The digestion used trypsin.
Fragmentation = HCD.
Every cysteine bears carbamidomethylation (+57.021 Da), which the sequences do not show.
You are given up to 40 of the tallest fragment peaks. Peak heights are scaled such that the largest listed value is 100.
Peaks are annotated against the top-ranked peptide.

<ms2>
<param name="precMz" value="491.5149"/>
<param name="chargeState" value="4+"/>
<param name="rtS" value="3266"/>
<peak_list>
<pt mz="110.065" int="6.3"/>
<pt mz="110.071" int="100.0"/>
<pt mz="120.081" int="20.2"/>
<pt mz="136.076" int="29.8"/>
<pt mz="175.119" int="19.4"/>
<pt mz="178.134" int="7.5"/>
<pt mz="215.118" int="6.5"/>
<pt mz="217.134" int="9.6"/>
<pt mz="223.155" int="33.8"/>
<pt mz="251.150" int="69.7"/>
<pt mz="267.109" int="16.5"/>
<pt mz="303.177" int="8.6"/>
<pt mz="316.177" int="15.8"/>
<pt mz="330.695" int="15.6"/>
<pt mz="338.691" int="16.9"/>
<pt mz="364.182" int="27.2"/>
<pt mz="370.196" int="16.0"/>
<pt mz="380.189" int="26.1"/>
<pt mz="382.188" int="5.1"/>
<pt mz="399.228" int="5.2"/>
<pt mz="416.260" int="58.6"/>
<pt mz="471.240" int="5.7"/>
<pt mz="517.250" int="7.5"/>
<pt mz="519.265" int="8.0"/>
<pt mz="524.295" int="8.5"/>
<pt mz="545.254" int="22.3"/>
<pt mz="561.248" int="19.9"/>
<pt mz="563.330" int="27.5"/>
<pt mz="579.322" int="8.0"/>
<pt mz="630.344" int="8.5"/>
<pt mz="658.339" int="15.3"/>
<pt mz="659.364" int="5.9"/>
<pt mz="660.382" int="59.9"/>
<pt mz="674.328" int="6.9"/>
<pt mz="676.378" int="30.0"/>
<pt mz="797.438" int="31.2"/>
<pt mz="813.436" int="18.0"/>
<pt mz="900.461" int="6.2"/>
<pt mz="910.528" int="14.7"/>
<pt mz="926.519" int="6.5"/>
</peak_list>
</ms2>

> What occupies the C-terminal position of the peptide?
Arginine, symbol R.

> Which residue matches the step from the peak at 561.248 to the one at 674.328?
The observed gap, 113.080, agrees with the residue mass of leucine or isoleucine (L/I), 113.084.

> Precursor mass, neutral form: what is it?
Evaluating 4 × (m/z − 1.00728) gives 1962.030 Da.

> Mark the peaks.
175.119: y1 +R
303.177: y2 +Q
416.260: y3 +L
563.330: y4 +F
660.382: y5 +P
330.695: y5++
797.438: y6 +H
399.228: y6++
910.528: y7 +L
524.295: y8++ +H
251.150: b2 +HL
561.248: b4 +M(+15.99)Y
674.328: b5 +L
223.155: a2
267.109: internal EH
380.189: internal LEH
382.188: internal HPF
517.250: internal EHLH
110.071: imm H
120.081: imm F
136.076: imm Y

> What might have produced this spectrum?
HLM(+15.99)YLLEHLHPFLQR, 95%

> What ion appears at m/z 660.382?
Ion: y5. m/z: 660.382. Corresponds to the last 5 residues (PFLQR), charge 1+.